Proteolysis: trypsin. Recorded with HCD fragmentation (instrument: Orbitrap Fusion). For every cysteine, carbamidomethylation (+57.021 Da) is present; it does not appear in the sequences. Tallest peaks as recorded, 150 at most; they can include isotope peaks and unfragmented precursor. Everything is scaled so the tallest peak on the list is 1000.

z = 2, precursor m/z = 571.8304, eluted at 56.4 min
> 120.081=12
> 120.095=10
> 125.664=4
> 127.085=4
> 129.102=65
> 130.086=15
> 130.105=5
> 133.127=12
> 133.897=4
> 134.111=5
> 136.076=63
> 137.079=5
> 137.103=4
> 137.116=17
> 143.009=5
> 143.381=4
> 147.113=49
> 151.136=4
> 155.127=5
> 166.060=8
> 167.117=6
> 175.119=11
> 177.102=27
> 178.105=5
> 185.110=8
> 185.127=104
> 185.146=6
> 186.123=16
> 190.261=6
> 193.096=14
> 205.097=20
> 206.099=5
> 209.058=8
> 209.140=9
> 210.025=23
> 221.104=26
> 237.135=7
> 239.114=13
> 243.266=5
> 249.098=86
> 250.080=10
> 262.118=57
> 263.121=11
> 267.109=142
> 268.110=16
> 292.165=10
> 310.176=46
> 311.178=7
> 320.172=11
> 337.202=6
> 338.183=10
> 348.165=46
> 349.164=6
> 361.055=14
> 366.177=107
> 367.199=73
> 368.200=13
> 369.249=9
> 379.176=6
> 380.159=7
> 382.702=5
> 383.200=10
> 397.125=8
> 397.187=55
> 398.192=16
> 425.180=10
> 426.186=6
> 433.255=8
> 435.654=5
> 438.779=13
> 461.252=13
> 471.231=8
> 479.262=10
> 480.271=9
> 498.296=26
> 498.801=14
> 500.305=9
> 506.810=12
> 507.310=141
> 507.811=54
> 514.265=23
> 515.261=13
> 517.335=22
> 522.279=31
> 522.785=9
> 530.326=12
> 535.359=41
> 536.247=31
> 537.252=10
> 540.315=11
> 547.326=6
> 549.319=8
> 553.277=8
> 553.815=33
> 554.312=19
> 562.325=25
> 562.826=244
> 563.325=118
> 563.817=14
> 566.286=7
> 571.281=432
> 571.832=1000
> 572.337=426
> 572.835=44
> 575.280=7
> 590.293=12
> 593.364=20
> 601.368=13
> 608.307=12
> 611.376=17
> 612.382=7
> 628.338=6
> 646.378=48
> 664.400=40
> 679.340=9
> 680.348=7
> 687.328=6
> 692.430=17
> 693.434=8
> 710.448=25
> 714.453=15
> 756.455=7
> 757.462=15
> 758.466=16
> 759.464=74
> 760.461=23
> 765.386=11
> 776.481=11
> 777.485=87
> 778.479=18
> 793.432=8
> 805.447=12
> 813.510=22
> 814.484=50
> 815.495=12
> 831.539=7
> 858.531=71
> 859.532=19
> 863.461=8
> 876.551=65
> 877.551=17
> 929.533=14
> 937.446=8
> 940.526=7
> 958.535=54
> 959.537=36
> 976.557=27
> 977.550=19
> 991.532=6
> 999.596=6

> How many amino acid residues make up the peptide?
Length: 9 residues.

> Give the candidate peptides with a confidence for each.
EHVIEALR[Label:13C(6)15N(4)]R[Label:13C(6)15N(4)]
Probability: 99%

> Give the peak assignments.
167.117,y1-H2O
185.127,y1
209.140,int. HV-CO
237.135,int. HV
239.114,a2
249.098,b2-H2O
267.109,b2
268.110,b2 iso1
338.183,a3
348.165,b3-H2O
366.177,b3
438.779,y7 2+
461.252,b4-H2O
479.262,b4
507.310,y8 2+
507.811,y8 2+ iso1
535.359,y4
562.826,p-H2O 2+
563.325,p-H2O 2+ iso1
571.832,p 2+
572.337,p 2+ iso1
572.835,p 2+ iso2
590.293,b5-H2O
608.307,b5
664.400,y5
679.340,b6
680.348,b6 iso1
777.485,y6
876.551,y7
877.551,y7 iso1
940.526,b8-H2O
958.535,b8
959.537,b8 iso1

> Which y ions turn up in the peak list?
y1, y4, y5, y6, y7 and y8.

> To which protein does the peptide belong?
Ribosomal protein uL16-like (RPL10L, Q96L21), residues 146 to 154; it is shared, with other genes numbering 1.

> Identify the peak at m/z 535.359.
The ion y4 gives the peak at m/z 535.359; it corresponds to the last 4 residues (ALRR), charge 1+.

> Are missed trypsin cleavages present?
Missed sites: 0.